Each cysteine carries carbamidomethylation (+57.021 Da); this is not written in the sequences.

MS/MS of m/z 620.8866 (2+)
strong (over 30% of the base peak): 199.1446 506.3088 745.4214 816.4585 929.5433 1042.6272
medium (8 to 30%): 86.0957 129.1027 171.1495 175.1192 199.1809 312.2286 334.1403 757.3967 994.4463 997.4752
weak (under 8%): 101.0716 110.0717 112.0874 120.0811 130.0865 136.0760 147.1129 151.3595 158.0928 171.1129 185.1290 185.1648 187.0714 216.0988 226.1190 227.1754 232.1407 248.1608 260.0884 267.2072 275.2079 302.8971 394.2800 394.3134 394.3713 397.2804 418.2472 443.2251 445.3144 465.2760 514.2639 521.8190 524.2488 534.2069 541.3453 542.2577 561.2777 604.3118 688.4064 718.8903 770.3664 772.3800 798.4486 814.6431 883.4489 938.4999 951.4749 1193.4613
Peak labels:
* 147.11 = y1 +K
* 275.21 = y2 +K
* 445.31 = y4 +GL
* 688.41 = y7 +GGE
* 745.42 = y8 +G
* 816.46 = y9 +A
* 929.54 = y10 +I
* 465.28 = y10(2+)
* 1042.63 = y11 +L
* 521.82 = y11(2+)
* 199.14 = b2 +VV
* 312.23 = b3 +L
* 129.10 = y1-H2O
* 130.09 = y1-NH3
* 798.45 = y9-H2O
* 171.15 = a2
* 171.11 = GL internal
* 185.13 = IA internal
* 187.07 = GE internal
* 199.18 = LI-CO internal
* 227.18 = LI internal
* 397.28 = VLIA internal
* 86.10 = immonium L/I
Proposed peptide: VVLIAGGGEGLKK
Confidence: confident, 99%
PTMs: none
Molecular formula: C56H101N15O16
Theoretical neutral mass: 1239.7551 Da
Precursor error: +2.9 ppm
Intensity explained: 64%
Cleavages seen: 8 of 12
Order not fixed by the main ion series: G7-E9, G10-L11

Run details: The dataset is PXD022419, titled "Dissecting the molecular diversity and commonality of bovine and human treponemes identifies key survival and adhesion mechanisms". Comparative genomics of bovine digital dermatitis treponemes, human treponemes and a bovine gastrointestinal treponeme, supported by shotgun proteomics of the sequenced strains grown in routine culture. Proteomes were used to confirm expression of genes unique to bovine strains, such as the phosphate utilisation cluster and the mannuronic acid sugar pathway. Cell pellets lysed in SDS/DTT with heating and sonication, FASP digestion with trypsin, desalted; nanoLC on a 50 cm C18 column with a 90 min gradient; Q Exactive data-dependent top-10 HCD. Conditions of this sample: organism: Treponema phagedenis; material: cell pellet. The sample was digested using trypsin. Run on Q Exactive.